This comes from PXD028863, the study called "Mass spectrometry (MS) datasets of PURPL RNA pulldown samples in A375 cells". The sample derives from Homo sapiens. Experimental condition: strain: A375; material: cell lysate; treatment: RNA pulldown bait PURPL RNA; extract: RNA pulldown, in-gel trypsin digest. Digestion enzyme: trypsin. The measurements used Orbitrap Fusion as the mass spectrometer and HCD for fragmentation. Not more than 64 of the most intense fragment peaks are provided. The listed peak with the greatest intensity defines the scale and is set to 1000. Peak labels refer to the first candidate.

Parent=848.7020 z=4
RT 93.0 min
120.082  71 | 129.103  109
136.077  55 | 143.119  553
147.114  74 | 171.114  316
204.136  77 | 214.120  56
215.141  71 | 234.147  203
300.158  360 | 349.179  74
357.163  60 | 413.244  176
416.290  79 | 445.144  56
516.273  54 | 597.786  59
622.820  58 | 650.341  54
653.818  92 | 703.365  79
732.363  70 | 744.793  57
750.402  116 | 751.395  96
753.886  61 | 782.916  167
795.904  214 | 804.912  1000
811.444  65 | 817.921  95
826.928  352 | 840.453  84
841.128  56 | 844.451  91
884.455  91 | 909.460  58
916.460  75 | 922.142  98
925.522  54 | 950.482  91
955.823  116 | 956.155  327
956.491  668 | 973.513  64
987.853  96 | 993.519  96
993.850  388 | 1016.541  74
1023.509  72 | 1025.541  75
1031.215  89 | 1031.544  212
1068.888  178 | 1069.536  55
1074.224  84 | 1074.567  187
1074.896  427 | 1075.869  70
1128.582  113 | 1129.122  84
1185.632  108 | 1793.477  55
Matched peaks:
| m/z | ion |
|---|---|
| 147.114 | y1 |
| 234.147 | y2 |
| 349.179 | y3 |
| 650.341 | y6 |
| 751.395 | y7 |
| 909.460 | y9 |
| 1023.509 | y10 |
| 811.444 | y22+++ |
| 840.453 | y23+++ |
| 956.155 | y26+++ |
| 993.850 | y27+++ |
| 1031.544 | y28+++ |
| 1074.567 | y29+++ |
| 171.114 | b2 |
| 300.158 | b3 |
| 413.244 | b4 |
| 1128.582 | b20++ |
| 129.103 | y1-H2O |
| 143.119 | a2 |
| 844.451 | prec-NH3++++ |
| 956.491 | y26+++ 13C |
| 1074.896 | y29+++ 13C |
Sequences that fit:
1) GIEILTDMSRPVELSDRETLLNSATTSLN(+0.98)SK | probable, 90%
Theoretical neutral mass: 3390.7188 Da; Bond coverage: 14 of 30; Source protein: T-complex protein 1 subunit delta (CCT4, P50991); Measured neutral mass: 3390.779 Da; Stretches of unproven order: G1-I2, T6-M8, R10-L20, S23-A24, T26-L28